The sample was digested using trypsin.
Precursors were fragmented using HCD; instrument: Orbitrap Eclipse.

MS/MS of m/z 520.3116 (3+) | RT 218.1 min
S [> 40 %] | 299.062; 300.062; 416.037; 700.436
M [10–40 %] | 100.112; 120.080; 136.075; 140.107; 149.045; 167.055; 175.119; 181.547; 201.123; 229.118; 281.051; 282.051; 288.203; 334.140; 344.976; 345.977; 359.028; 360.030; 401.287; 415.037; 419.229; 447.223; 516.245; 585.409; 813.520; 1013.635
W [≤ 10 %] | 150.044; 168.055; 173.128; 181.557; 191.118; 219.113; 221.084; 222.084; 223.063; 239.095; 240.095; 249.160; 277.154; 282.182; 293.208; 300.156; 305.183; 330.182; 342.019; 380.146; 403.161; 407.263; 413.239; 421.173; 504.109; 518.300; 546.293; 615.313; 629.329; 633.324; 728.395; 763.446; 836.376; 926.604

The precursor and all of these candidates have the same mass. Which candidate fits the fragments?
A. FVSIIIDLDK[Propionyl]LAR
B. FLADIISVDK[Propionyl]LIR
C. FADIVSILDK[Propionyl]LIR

Selected: C, FADIVSILDK[Propionyl]LIR.

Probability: 90%
Peak labels:
| m/z | ion |
|---|---|
| 120.080 | F immonium |
| 175.119 | y_1+ |
| 191.118 | a_2+ |
| 219.113 | b_2+ |
| 288.203 | y_2+ |
| 293.208 | y_4++ |
| 300.156 | internal ADI |
| 334.140 | b_3+ |
| 401.287 | y_3+ |
| 407.263 | y_6++ |
| 413.239 | internal LDK[Propionyl] |
| 419.229 | a_4+ |
| 447.223 | b_4+ |
| 518.300 | a_5+ |
| 546.293 | b_5+ |
| 585.409 | y_4+ |
| 615.313 | b_6-H2O+ |
| 633.324 | b_6+ |
| 700.436 | y_5+ |
| 728.395 | b_7-H2O+ |
| 813.520 | y_6+ |
| 926.604 | y_7+ |
| 1013.635 | y_8+ |